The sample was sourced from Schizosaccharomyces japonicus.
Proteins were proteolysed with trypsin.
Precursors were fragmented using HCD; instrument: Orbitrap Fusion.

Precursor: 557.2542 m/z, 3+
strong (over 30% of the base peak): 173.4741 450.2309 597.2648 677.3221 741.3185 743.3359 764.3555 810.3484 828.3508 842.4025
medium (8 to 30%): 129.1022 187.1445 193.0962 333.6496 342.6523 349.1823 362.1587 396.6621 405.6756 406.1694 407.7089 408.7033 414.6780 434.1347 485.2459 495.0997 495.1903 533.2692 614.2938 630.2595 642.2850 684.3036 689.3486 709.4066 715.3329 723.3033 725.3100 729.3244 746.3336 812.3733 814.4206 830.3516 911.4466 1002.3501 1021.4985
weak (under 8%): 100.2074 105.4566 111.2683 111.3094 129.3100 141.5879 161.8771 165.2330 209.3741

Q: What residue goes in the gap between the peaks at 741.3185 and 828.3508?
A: Subtraction gives 87.0323, which matches the residue mass of serine (S) (87.0320).

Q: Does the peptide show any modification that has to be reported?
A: Yes. Mods: oxidation on M11.

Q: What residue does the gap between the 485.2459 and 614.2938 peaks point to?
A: The spacing comes out at 129.0479. That corresponds to glutamate (E), residue mass 129.0426.

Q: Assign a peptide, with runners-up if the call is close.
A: LSHFEEVSGSM(ox)TSSR [almost certain, 99%]

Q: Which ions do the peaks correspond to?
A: 743.3359 b6+, 828.3508 y8+, 450.2309 y4+, 842.4025 b7+, 741.3185 y7+, 597.2648 y5+, 677.3221 y7-CH4SO+, 764.3555 y8-CH4SO+, 684.3036 y6+, 349.1823 y3+, 614.2938 b5+, 362.1587 y7-H2O++, 485.2459 b4+, 533.2692 y5-CH4SO+, 414.6780 y8++, 342.6523 y6++, 723.3033 y7-H2O+, 333.6496 y6-H2O++, 405.6756 y8-H2O++, 406.1694 y8-NH3++

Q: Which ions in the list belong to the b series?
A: b4, b5, b6 and b7.

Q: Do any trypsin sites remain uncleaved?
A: No missed cleavages.

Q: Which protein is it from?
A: Zinc finger protein Cps3 (cps3, B6JY76), residues 372 to 386.

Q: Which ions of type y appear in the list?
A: y3, y4, y5, y6, y7 and y8.